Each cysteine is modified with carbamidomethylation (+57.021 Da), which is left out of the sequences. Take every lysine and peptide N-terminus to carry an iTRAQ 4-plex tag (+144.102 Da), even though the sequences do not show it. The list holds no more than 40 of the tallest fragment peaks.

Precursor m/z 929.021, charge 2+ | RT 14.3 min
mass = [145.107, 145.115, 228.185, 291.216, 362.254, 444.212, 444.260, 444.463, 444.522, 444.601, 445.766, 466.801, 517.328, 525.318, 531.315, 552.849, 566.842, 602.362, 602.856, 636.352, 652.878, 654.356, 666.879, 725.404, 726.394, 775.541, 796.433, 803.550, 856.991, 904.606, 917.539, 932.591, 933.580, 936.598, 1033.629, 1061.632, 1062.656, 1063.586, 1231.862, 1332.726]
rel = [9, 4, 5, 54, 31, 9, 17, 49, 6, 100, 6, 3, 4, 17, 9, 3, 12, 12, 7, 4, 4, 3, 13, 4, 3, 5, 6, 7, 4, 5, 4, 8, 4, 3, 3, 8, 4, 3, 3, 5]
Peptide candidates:
#1 KNKEEAAEYAK (90%)
Modifications: only the fixed ones
Matched intensity: 41%
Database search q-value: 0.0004
Precursor neutral mass: 1856.027 Da
Residues whose order the peaks leave open: K1-K3
Fragment matches: 291.22 y1; 362.25 y2; 525.32 y3; 531.32 b5(2+); 566.84 b6(2+); 602.36 b7(2+); 636.35 y4-H2O; 654.36 y4; 666.88 b8(2+); 725.40 y5; 796.43 y6; 803.55 b3; 932.59 b4; 1061.63 b5

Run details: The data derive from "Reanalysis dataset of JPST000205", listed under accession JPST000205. Sample from Homo sapiens. Digestion was done with trypsin. What were the spectra measured on? LTQ Orbitrap Velos.